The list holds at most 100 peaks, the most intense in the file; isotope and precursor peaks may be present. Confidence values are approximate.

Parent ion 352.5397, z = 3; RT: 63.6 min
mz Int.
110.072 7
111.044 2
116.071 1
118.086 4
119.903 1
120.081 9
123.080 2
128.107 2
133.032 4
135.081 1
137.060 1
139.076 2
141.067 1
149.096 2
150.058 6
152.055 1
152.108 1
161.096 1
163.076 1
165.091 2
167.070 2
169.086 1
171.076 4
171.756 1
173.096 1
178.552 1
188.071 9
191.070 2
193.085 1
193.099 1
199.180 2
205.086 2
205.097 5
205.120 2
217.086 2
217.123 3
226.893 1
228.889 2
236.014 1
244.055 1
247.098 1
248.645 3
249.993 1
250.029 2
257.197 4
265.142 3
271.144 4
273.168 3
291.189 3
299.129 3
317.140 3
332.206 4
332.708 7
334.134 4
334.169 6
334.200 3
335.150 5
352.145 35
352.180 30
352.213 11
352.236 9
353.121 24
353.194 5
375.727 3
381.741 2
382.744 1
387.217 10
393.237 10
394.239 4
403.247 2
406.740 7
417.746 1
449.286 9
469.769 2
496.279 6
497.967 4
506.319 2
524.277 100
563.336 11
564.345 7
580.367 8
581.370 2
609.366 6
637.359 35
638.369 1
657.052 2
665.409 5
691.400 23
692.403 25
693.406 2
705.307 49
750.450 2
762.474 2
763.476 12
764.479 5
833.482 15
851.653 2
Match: RMVHILTSV - almost certain, 99%
Modified residues: none; Elemental formula: C46H82N14O12S; Calculated mass: 1054.5957 Da; Matched intensity: 30%; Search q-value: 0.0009; Protein's organism: Homo sapiens; Measured neutral mass: 1054.597 Da; Order not shown by the fragments: R1-V3
Annotation: 118.09 -> y1, 205.12 -> y2, 387.22 -> b3, 524.28 -> b4, 637.36 -> b5, 750.45 -> b6, 375.73 -> b6^2, 469.77 -> b8^2, 833.48 -> b7-18, 496.28 -> a4, 609.37 -> a5, 110.07 -> Imm-H, 638.37 -> b5 isotope

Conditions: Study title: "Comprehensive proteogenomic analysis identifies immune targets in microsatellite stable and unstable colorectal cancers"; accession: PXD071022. organism=Homo sapiens. Sample details: material: primary tumor tissue (colon); clinical group: colorectal adenocarcinoma; extract: HLA class I peptides (W6/32 immunoprecipitation). Peptides analyzed as is, no protease digest. The data come from Orbitrap Ascend.